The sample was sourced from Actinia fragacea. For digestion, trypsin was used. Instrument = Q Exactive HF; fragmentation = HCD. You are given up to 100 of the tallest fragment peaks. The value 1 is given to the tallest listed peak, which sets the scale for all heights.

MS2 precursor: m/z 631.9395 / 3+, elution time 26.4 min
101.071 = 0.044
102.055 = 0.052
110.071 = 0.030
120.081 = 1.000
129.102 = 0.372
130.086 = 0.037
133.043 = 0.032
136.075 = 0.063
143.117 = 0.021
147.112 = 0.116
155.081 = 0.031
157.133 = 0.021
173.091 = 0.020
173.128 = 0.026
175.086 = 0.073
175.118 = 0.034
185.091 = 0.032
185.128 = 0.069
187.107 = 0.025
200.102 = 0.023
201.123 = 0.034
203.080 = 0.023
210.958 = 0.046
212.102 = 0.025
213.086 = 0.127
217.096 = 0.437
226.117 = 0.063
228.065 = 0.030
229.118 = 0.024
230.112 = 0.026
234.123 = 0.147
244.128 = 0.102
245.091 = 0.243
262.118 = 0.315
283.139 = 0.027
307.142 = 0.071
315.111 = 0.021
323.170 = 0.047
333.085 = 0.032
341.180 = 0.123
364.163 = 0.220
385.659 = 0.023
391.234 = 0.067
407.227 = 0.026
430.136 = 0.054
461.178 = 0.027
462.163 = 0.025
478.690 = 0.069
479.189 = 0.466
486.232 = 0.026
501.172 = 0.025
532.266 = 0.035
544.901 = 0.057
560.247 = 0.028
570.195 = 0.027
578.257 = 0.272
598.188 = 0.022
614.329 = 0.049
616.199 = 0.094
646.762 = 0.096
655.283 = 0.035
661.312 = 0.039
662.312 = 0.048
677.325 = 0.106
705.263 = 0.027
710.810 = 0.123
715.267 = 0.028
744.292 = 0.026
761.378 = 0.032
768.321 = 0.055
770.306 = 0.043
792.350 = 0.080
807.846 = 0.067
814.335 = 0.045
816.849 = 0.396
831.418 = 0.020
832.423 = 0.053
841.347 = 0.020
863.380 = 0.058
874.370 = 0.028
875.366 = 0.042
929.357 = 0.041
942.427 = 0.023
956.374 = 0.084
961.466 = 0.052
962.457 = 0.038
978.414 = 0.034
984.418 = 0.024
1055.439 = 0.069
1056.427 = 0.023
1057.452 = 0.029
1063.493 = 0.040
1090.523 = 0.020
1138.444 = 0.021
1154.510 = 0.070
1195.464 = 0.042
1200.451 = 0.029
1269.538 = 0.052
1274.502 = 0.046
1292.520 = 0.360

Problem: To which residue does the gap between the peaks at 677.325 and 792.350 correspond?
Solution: It works out to 115.025, which fits aspartate (D) (residue mass 115.027).

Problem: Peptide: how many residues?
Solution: Its length is 17 residues.

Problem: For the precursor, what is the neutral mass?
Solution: M = (m/z − 1.00728) × 3 = 1892.797 Da.

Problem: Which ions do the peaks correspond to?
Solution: 147.112 [y(1)]; 307.142 [y(2)]; 364.163 [y(3)]; 479.189 [y(4)]; 578.257 [y(5)]; 677.325 [y(6)]; 792.350 [y(7)]; 863.380 [y(8)]; 978.414 [y(9)]; 1138.444 [y(10)]; 1195.464 [y(11)]; 1292.520 [y(12)]; 646.762 [y(12)^2]; 710.810 [y(13)^2]; 768.321 [y(14)^2]; 816.849 [y(15)^2]; 544.901 [y(15)^3]; 262.118 [b(2)]; 129.102 [y(1)-18]; 130.086 [y(1)-17]; 461.178 [y(4)-18]; 462.163 [y(4)-17]; 1274.502 [y(12)-18]; 807.846 [y(15)-18^2]; 245.091 [b(2)-17]; 1200.451 [b(11)-17]; 234.123 [a(2)]; 155.081 [internal-PG]; 185.091 [internal-PD-28]; 212.102 [internal-NP]; 213.086 [internal-PD]; 244.128 [internal-DK]; 315.111 [internal-PGC(+57.02)]; 333.085 [internal-GC(+57.02)D]; 341.180 [internal-PDK]; 430.136 [internal-PGC(+57.02)D]; 501.172 [internal-PGC(+57.02)DA]; 616.199 [internal-PGC(+57.02)DAD]; 655.283 [internal-PDKPGC(+57.02)]; 120.081 [F immonium]; 133.043 [C(cam) immonium]

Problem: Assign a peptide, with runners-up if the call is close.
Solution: FNPDKPGC(+57.02)DADVVN(+0.98)GC(+57.02)K - very strong